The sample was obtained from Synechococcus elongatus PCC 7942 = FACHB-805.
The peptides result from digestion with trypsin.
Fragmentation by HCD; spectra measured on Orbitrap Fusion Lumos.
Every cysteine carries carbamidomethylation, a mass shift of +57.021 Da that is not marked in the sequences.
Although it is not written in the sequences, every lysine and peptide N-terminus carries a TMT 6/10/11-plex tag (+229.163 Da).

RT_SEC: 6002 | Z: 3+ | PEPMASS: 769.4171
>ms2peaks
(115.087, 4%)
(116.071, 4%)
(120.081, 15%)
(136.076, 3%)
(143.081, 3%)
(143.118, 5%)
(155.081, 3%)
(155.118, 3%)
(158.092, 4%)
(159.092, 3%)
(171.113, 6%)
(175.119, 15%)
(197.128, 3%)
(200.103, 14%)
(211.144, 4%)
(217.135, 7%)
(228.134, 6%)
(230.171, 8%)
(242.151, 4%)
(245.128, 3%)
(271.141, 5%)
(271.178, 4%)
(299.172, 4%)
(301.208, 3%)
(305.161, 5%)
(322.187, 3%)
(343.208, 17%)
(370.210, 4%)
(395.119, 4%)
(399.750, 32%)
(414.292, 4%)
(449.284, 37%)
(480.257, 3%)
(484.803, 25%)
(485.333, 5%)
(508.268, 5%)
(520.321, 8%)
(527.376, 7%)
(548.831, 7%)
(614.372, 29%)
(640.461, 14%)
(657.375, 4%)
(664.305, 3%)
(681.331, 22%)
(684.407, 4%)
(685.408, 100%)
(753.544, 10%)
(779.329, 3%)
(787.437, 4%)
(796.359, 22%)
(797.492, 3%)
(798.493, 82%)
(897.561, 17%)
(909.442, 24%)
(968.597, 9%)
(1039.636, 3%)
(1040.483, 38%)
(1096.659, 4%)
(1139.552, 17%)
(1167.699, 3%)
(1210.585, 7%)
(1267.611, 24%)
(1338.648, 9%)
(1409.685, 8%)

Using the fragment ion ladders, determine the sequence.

The uncharged mass of the precursor at m/z 769.4171 (3+) is 2305.229 Da.

y ladder (C-terminus first), start = water + proton (19.018):
y1 175.119: +156.101 = R
y2 322.187: +147.068 = F
y4 480.257: +158.070 = possibly A + S, or G + T (order not shown)
y6 681.331: +201.074 = possibly N + S (order not shown)
y7 796.359: +115.028 = D
y8 909.442: +113.083 = L/I
y9 1040.483: +131.041 = M
y10 1139.552: +99.069 = V
y11 1210.585: +71.033 = A
y12 1267.611: +57.026 = G
y13 1338.648: +71.037 = A
y14 1409.685: +71.037 = A
Delta mass, final y ion to intact peptide (MH+): 896.55 = a stretch that the mass alone does not identify

b series from the N-terminal end, starting value H+ (1.007):
b1 301.208: +300.201 = A with the terminal +229.16
b2 414.292: +113.084 = L/I
b3 485.333: +71.041 = A
b4 614.372: +129.039 = E
b5 685.408: +71.036 = A
b6 798.493: +113.085 = L/I
b7 897.561: +99.068 = V
b8 968.597: +71.036 = A
b9 1039.636: +71.039 = A
b10 1096.659: +57.023 = G
b11 1167.699: +71.040 = A

Putting the steps together: ALAEALVAAGAVMLD<gap 201.074><gap 158.070>FR. This is not a full sequence. Read L as L or I.

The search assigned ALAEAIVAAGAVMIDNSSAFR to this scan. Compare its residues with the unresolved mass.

NS accounts for the 201.074 gap (calc. 201.075).
SA accounts for the 158.070 gap (calc. 158.069).
Peptide mass: 2305.230 Da (calculated).

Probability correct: 0.99
Marked peaks: 115.087 int(AA-CO), 120.081 immonium F, 143.081 int(AA), 143.118 int(VA-CO), 158.092 y1-NH3+, 171.113 int(VA), 175.119 y1+, 200.103 int(AAG), 217.135 int(MI-CO), 228.134 int(GAV), 230.171 cleaved tag, 242.151 int(VAA), 245.128 int(MI), 271.141 int(AAGA), 299.172 int(VAAG), 301.208 b1+, 305.161 y2-NH3+, 322.187 y2+, 414.292 b2+, 480.257 y4+, 485.333 b3+, 614.372 b4+, 664.305 y6-NH3+, 681.331 y6+, 685.408 b5+, 779.329 y7-NH3+, 796.359 y7+, 798.493 b6+, 897.561 b7+, 909.442 y8+, 968.597 b8+, 1039.636 b9+, 1040.483 y9+, 1096.659 b10+, 1139.552 y10+, 1167.699 b11+, 1210.585 y11+, 1267.611 y12+, 1338.648 y13+, 1409.685 y14+